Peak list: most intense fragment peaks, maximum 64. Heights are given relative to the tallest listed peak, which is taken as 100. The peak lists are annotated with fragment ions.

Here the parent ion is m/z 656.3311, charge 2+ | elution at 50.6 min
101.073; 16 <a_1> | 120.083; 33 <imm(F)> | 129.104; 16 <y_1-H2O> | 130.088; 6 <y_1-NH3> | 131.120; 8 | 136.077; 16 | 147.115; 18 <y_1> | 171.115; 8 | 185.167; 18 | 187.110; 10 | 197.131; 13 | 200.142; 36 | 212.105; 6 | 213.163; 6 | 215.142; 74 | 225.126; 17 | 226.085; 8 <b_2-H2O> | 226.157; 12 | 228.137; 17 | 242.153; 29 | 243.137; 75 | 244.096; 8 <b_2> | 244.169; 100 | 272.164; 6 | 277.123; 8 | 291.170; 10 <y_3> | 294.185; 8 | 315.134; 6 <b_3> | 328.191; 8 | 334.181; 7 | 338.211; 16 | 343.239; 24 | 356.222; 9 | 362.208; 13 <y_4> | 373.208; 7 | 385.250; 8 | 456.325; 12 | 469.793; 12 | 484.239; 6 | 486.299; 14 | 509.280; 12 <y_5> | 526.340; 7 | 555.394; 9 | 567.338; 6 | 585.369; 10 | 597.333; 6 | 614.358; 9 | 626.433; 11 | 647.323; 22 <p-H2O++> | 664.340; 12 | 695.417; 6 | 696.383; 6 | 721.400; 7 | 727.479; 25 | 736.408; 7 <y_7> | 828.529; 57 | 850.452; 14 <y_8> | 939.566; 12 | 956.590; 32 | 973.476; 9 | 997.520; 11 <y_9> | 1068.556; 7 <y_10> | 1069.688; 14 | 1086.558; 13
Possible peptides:
1. QDAFNNLFAGSK (confident)
Modifications: none | Chemical formula: C58H86N16O19 | Matched intensity: 20% | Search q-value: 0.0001 | Stretches of unproven order: Q1-D2, N6-L7, G10-S11

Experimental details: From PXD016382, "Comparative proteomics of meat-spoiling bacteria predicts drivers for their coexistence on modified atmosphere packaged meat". Cleaved with trypsin. Spectra from Q Exactive HF-X, fragmentation method HCD.